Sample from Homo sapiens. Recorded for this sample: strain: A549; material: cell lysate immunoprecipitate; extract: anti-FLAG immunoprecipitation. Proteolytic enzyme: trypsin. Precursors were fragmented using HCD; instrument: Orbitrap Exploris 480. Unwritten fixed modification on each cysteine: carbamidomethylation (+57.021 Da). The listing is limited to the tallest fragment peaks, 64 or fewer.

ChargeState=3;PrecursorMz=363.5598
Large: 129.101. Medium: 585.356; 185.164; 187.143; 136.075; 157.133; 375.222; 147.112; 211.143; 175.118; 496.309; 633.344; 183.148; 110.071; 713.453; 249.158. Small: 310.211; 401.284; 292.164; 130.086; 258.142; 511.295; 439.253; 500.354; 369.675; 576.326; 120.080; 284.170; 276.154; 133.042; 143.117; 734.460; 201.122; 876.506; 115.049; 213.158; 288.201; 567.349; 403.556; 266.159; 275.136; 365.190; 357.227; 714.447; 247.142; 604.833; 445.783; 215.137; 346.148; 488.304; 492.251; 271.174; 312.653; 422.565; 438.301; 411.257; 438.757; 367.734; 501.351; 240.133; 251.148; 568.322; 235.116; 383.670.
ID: VIYKPIVEK (99%)
Formula: C53H89N11O13 | Monoisotopic mass: 1087.6641 Da | Precursor mass error: -6.0 ppm | Protein: N-acetyltransferase ESCO2 (ESCO2, Q56NI9) | Organism: Homo sapiens | Observed mass: 1087.658 Da | Stretches of unproven order: V1-I2
Fragment matches:
129.101 → y1-H2O
130.086 → y1-NH3
136.075 → Y immonium
147.112 → y1
185.164 → a2
213.158 → b2
258.142 → y2-H2O
276.154 → y2
310.211 → internal-PIV
357.227 → y6++
375.222 → y3
438.301 → internal-KPIV
438.757 → y7++
439.253 → internal-PIVE
488.304 → y4
567.349 → y5-H2O
568.322 → y5-NH3
585.356 → y5
713.453 → y6
714.447 → b6
876.506 → y7